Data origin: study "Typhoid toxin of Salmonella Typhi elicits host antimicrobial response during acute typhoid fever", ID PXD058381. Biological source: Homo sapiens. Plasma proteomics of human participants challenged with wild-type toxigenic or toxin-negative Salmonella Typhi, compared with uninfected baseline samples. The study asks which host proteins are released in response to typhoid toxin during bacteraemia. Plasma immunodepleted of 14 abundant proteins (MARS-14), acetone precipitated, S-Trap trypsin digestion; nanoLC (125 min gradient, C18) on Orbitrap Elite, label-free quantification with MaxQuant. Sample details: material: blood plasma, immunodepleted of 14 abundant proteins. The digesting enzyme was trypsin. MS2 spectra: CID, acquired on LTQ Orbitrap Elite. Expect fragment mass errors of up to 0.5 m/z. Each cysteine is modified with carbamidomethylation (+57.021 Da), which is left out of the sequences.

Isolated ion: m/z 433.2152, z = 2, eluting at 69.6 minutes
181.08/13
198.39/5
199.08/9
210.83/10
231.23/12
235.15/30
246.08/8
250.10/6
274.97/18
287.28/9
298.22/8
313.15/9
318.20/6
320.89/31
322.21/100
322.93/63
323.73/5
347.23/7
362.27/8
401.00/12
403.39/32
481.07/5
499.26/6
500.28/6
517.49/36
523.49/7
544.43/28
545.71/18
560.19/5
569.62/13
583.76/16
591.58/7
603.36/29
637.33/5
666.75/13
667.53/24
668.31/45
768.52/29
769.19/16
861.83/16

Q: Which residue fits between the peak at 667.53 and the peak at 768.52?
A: Delta = 100.99; match: threonine (T) (residue mass 101.05).

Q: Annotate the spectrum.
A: 322.21: y2, 768.52: y6, 544.43: b5, 667.53: y5, 181.08: b2-H2O, 199.08: b2, 298.22: b3

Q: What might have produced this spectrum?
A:
1. PTVMDFR (prob. 0.95)

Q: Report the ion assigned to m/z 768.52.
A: Ion y6 is the peak at m/z 768.52: the last 6 residues (TVMDFR), charge 1+.